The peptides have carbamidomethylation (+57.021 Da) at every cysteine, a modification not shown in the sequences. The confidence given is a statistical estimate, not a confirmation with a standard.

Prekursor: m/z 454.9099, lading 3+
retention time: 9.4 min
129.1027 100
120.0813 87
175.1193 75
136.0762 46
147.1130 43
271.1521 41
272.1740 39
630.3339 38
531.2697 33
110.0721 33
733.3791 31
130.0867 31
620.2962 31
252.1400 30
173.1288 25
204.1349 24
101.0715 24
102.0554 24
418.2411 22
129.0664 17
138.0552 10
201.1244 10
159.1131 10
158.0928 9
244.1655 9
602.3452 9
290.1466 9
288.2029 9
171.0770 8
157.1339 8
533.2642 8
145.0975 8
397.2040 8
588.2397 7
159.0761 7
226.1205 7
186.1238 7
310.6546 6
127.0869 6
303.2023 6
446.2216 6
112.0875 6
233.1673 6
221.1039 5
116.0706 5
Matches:
#1 RNPYVLSDKDR - confident, 99%
Calculated monoisotopic mass: 1361.7052 Da; Mass error: +2.0 ppm; Share of listed intensity explained: 37%; Bond coverage: 8 of 10; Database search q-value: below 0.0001; Source protein: Leucyl-cystinyl aminopeptidase (Lnpep, Q8C129); Protein positions: 718-728; Organism: Mus musculus; Residues the ladder does not order: R1-N2, P3-Y4
What each peak is: {"y1": 175.1193, "immonium Y": 136.0762, "b2": 271.1521, "b5": 630.3339, "b4": 531.2697, "y6": 733.3791, "y5": 620.2962, "y3": 418.2411, "y1-NH3": 158.0928, "a5": 602.3452, "y2": 290.1466, "y4": 533.2642, "y5++": 310.6546, "immonium R-NH3": 112.0875}

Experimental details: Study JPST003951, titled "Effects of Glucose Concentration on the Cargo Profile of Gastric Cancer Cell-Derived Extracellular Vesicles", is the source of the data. Sample from Mus musculus. Conditions of this sample: strain: GAN-KP gastric cancer cells; material: extracellular vesicles from conditioned medium. Proteolysis: trypsin. Instrument for these spectra: Q Exactive.